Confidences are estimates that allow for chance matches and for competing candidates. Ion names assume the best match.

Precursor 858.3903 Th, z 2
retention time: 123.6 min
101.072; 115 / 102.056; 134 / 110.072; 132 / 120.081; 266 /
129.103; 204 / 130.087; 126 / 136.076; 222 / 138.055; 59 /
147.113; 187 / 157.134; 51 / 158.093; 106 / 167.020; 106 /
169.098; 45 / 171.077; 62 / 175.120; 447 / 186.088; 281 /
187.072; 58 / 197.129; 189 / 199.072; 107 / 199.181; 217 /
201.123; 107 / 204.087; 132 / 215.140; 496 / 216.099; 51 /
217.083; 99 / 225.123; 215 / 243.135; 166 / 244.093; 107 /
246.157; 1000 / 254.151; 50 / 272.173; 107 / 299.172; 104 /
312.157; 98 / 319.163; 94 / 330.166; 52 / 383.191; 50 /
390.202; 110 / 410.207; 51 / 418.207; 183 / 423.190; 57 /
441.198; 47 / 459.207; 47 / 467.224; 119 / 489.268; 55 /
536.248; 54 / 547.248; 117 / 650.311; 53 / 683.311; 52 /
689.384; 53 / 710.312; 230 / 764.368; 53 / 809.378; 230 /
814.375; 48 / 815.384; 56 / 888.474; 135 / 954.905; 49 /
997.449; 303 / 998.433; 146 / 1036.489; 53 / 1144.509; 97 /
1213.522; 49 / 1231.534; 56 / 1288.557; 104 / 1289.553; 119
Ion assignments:
175.120  y1 +R
246.157  y2 +A
418.207  y4 +GN(deam)
547.248  y5 +E
710.312  y6 +Y
809.378  y7 +V
997.449  y9 +GM
1144.509  y10 +F
1231.534  y11 +S
1288.557  y12 +G
243.135  b2 +EL
158.093  y1-NH3
1213.522  y11-H2O
225.123  b2-H2O
410.207  b4-H2O
467.224  b5-H2O
102.056  a1
215.140  a2
186.088  GQ internal
187.072  EG internal
244.093  GN(deam)A internal
299.172  LGQ internal
101.072  imm. Q
120.081  imm. F
136.076  imm. Y
1289.553  y12 isotope
Likeliest peptide: ELGQGSFGMVYEGN(deam)AR
Confidence in the match: confident
Other possibilities: none in contention
Theoretical neutral mass: 1714.7621 Da; Precursor error: +2.3 ppm; Matched intensity: 61%; Cleavages seen: 11 of 15; Source protein: Insulin receptor (INSR, P06213); Location: 1028-1043; Organism: Homo sapiens; Neutral mass: 1714.766 Da; Order taken from the database: E1-L2, G3-Q4, G8-M9, G13-N14

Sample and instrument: The sample was prepared from Homo sapiens. Conditions of this sample: method: Q Exactive, LC-MS/MS. Digestion: trypsin. Spectra were acquired by HCD fragmentation.